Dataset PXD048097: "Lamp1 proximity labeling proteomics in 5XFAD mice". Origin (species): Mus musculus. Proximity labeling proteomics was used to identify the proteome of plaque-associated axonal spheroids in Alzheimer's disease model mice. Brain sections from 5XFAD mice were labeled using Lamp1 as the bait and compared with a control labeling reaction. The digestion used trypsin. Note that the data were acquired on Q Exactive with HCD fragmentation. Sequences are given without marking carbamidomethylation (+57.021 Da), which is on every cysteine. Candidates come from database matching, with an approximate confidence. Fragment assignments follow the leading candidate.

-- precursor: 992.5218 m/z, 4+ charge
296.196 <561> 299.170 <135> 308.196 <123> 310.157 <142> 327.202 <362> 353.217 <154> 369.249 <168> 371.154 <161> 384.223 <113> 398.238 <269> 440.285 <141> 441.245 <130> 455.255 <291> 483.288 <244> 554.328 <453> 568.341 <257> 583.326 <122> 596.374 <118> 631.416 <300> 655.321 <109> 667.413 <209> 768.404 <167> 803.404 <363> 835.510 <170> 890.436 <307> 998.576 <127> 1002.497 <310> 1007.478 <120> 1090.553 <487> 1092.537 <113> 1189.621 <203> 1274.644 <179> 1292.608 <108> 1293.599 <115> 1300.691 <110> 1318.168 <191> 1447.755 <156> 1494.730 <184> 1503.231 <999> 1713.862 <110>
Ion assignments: no ion series assigned
Peptide candidates: unknown
Observed mass: 3966.058 Da